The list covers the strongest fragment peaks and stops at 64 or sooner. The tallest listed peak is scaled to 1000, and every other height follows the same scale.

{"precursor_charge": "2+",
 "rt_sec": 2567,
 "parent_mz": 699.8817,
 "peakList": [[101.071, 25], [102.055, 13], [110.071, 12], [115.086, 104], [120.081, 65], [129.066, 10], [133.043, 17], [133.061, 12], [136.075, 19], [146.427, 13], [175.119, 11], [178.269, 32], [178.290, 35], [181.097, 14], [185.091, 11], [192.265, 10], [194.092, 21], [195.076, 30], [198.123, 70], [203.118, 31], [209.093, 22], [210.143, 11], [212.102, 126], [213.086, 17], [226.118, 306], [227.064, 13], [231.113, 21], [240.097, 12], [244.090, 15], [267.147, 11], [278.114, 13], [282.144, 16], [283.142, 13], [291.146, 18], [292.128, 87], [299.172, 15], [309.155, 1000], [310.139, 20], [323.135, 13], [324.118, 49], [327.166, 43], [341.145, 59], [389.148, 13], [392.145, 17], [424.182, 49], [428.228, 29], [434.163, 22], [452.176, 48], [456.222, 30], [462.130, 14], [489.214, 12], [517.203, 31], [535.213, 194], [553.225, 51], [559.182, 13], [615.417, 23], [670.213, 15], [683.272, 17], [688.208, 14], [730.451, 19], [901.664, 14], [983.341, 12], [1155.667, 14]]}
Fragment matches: y1 +R (175.119); y5 (615.417); y6 +D (730.451); y11 (1155.667); b2 +DQ (244.090); b3 +P (341.145); b2-17 (227.064); b3-18 (323.135); b3-17 (324.118); imm. Q (101.071)
Candidates, best first:
  DQPGGTLDLTLIR | 60%

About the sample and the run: Sample origin: Homo sapiens. Sample details: material: conditioned medium; strain: leader subpopulation. Proteins were digested with trypsin. Precursors were fragmented using HCD; instrument: Thermo Orbitrap Fusion Lumos Tribrid.